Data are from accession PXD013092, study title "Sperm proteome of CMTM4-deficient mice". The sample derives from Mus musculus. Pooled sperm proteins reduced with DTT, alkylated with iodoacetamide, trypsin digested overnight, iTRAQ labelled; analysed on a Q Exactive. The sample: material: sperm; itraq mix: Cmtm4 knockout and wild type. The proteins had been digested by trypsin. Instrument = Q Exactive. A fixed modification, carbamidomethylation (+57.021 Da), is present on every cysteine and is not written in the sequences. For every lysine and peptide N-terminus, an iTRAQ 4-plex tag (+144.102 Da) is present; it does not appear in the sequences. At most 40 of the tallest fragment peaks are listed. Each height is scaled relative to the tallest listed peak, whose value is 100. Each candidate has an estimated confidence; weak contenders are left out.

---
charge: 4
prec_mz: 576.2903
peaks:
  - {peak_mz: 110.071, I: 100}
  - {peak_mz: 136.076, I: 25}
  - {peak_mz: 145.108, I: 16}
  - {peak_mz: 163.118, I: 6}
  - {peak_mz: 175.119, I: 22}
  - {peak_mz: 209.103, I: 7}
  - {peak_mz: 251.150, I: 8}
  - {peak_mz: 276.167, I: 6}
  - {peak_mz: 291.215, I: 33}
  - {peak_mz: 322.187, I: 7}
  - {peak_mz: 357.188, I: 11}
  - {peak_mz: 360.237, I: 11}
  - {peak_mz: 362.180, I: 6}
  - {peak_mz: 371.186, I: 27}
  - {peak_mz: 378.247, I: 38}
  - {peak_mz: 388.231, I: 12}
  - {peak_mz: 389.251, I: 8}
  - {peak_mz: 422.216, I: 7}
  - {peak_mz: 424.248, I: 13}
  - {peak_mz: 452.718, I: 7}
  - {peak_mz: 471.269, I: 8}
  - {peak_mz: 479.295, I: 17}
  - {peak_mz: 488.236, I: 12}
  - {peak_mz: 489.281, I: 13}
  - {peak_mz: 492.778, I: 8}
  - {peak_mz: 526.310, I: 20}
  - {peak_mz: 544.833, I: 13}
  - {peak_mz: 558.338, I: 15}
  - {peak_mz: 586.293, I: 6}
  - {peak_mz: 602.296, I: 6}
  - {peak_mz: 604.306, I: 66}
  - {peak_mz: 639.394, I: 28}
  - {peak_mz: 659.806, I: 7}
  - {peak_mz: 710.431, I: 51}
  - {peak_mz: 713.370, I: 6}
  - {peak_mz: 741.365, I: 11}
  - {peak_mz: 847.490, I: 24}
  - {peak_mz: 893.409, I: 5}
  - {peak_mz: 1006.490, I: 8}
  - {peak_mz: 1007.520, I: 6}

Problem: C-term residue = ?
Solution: Arginine (R).

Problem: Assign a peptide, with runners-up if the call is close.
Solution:
1. SGVTDHYALDDHHALHLTR - 0.99

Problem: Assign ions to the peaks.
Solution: 110.071 (imm H); 136.076 (imm Y); 145.108 (whole tag); 175.119 (y1); 209.103 (int. HA); 251.150 (int. LH); 276.167 (y2); 322.187 (int. HAL); 360.237 (a3); 362.180 (b6-H2O++); 371.186 (b6++); 388.231 (b3); 389.251 (y3); 424.248 (y7++); 452.718 (b7++); 471.269 (b4-H2O); 488.236 (b8++); 489.281 (b4); 492.778 (y8++); 526.310 (y4); 586.293 (b5-H2O); 602.296 (b10++); 604.306 (b5); 639.394 (y5); 659.806 (b11++); 710.431 (y6); 713.370 (a6); 741.365 (b6); 847.490 (y7)

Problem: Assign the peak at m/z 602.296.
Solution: m/z 602.296 represents b10++, namely the first 10 residues (SGVTDHYALD), charge 2+.

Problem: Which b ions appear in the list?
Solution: b3, b4, b5, b6, b7, b8, b10 and b11.

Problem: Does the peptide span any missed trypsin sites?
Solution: Missed cleavages: none.

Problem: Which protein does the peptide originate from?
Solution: Methylcrotonoyl-CoA carboxylase beta chain, mitochondrial (Mccc2, Q3ULD5), residues 270 to 288.